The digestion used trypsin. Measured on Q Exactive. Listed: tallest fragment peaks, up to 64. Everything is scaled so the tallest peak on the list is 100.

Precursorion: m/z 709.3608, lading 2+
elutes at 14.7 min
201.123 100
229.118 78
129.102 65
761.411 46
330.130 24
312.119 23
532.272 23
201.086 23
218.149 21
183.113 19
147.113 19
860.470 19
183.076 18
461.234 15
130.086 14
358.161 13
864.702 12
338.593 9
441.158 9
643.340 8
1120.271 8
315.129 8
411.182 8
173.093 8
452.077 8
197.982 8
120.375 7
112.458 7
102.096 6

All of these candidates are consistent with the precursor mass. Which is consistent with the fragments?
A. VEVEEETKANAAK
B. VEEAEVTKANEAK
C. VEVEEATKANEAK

B, VEEAEVTKANEAK. Match counts for b and y ions: 3 for A, 8 for B and 6 for C.

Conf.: 0.99
Peaks accounted for: 147.113 y1+, 218.149 y2+, 461.234 y4+, 532.272 y5+, 761.411 y7+, 860.470 y8+, 229.118 b2+, 358.161 b3+, 129.102 y1-H2O+, 130.086 y1-NH3+, 643.340 y6-NH3+, 411.182 b4-H2O+, 201.123 a2+, 173.093 int(EA-CO), 183.076 int(EA-H2O), 201.086 int(EA), 312.119 int(EEA-H2O), 315.129 int(ANE), 330.130 int(EEA)